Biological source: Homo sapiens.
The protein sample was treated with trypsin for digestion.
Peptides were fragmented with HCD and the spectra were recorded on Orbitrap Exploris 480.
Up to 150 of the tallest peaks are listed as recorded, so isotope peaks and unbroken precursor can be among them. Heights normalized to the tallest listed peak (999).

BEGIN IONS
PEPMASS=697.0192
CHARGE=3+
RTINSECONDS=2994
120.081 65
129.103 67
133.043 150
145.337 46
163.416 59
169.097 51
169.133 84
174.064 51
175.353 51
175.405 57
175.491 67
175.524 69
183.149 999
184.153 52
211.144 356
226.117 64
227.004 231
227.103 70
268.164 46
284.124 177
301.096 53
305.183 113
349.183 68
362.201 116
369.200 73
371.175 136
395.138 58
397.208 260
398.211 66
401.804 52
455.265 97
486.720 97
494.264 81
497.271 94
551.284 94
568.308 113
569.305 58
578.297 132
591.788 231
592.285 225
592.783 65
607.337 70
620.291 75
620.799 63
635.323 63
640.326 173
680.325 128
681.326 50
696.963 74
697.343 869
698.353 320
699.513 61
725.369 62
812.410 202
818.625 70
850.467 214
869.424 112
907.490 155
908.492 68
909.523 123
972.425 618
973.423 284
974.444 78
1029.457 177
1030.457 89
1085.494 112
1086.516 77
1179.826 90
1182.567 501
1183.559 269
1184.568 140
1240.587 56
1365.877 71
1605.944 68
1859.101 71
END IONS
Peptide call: DK[+57.0215]PVAEPIPIC[+57.0215]SFC[+57.0215]LGTK (doubtful) / [+57.0215]-DKPVAEPIPIC[+57.0215]SFC[+57.0215]LGTK (doubtful)
Measured neutral mass: 2088.036 Da
Annotation (first sequence):
- 305.183: y3
- 578.297: y5
- 725.369: y6
- 812.410: y7
- 972.425: y8
- 486.720: y8++
- 1085.494: y9
- 1182.567: y10
- 591.788: y10++
- 497.271: b4
- 568.308: b5
- 349.183: b6++
- 907.490: b8
- 129.103: y1-H2O
- 284.124: b2-NH3
- 551.284: b5-NH3
- 680.325: b6-NH3
- 494.264: b9-NH3++
- 268.164: PVA internal
- 371.175: PIC[+57.0215] internal
- 395.138: C[+57.0215]SF internal
- 397.208: PVAE internal
- 120.081: imm. F
- 133.043: imm. C(cam)
- 398.211: PVAE internal isotope
- 592.285: y10++ isotope
- 592.783: y10++ 2nd isotope
- 681.326: b6-NH3 isotope
- 908.492: b8 isotope
- 973.423: y8 isotope